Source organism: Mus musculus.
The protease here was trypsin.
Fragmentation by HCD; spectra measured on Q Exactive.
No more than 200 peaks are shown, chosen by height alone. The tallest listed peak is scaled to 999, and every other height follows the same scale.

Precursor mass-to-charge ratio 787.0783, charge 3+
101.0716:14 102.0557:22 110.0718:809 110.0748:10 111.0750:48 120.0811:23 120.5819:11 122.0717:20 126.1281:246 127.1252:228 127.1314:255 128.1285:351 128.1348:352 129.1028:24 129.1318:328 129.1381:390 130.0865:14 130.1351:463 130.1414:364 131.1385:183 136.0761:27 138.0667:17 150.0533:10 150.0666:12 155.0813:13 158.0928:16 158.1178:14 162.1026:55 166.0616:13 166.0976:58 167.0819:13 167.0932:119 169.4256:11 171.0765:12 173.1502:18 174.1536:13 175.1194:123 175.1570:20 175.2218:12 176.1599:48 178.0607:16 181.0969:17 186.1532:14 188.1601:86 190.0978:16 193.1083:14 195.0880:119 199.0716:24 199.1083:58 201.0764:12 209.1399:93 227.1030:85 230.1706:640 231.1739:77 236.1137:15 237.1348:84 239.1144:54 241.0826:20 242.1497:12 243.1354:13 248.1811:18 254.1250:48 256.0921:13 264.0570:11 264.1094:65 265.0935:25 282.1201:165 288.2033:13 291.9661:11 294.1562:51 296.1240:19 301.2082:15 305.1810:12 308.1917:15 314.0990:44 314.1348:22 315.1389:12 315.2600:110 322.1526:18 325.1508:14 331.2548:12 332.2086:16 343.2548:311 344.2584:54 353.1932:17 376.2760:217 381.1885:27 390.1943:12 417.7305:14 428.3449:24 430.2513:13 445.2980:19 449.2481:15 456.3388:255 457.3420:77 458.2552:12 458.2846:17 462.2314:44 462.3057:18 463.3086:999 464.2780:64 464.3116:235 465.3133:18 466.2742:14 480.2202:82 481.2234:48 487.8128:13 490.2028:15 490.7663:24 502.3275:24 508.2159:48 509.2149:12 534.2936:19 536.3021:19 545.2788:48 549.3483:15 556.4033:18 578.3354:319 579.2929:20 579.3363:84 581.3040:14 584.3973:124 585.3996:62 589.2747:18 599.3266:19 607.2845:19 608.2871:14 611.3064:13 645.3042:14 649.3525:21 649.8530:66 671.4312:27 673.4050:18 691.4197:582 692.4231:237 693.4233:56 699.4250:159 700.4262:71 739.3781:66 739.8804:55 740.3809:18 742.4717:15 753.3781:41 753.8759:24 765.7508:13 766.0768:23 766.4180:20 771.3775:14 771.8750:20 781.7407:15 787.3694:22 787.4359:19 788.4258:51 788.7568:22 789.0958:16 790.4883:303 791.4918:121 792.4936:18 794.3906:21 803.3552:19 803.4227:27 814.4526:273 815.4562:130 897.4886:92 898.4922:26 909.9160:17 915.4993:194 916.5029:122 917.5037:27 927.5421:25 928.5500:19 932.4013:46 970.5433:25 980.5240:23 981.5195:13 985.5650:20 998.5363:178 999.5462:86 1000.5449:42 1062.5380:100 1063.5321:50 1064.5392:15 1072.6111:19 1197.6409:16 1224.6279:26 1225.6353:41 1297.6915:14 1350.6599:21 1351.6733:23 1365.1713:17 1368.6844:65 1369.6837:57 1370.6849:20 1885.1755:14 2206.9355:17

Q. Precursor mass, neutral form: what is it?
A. Result 2358.213 Da; calc: (m/z − 1.00728) × 3.

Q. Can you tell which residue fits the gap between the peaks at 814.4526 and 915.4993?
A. Peak-to-peak difference 101.0467; matches threonine (T), residue mass 101.0477.

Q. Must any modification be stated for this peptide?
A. Yes. Mods: a TMT 6/10/11-plex tag on the N-terminus, oxidation on M7 and a TMT 6/10/11-plex tag on K17.

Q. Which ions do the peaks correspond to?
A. y1 +K[TMT6plex] 376.28, y2 +S 463.31, y3 +D 578.34, y4 +L 691.42, y5 +V 790.49, y6 +H 927.54, y6++ 464.28, y8++ +SG 536.30, y10 +PE 1297.69, y10++ 649.35, b1 +[TMT6plex]-L 343.25, b2 +I 456.34, b3 +Q 584.40, b4 +D 699.43, b5 +D 814.45, b6 +T 915.50, b7 +M[Oxidation] 1062.54, y2-H2O 445.30, y4-H2O 673.41, b6-H2O 897.49, b7-CH4SO 998.54, b9-CH4SO 1224.63, b11-CH4SO 1368.68, a1 315.26, a2 428.34, a3 556.40, a4 671.43, p-CH4SO+++ 765.75, internal GH-CO 167.09, internal GH 195.09, internal PE-CO 199.11, internal HV-CO 209.14, internal PE 227.10, internal HV 237.13, internal IQ 242.15, internal SGH-H2O 264.11, internal SGH 282.12, internal GHV 294.16, internal PES-H2O 296.12, internal PES 314.13, internal SGHV 381.19, internal PESGH 508.22, internal PESGHV 607.28, Q immonium 101.07, E immonium 102.06, H immonium 110.07, intact tag 230.17, reporter 126.13, reporter 127.13, reporter 127.13, reporter 128.13, reporter 128.13, reporter 129.13, reporter 129.14, reporter 130.14, reporter 130.14, reporter 131.14, H immonium iso1 111.08, intact tag iso1 231.17, b1 iso1 344.26, b2 iso1 457.34, y2 iso1 464.31, y2 iso2 465.31, internal PESGH iso1 509.21, y3 iso1 579.34, b3 iso1 585.40, internal PESGHV iso1 608.29, y4 iso1 692.42, y4 iso2 693.42, b4 iso1 700.43, y5 iso1 791.49, y5 iso2 792.49, b5 iso1 815.46, b6-H2O iso1 898.49, b6 iso1 916.50, b6 iso2 917.50, y6 iso1 928.55, b7-CH4SO iso1 999.55, b7-CH4SO iso2 1000.54, b7 iso1 1063.53, b7 iso2 1064.54, b11-CH4SO iso1 1369.68, b11-CH4SO iso2 1370.68

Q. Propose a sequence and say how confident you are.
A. [TMT6plex]-LIQDDTM[Oxidation]PESGHVLDSK[TMT6plex]
Confidence: 99%

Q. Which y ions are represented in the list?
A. y1, y2, y3, y4, y5, y6, y8 and y10.

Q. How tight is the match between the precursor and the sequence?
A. The calculated value is m/z 787.0787, and the resulting error is -0.5 ppm.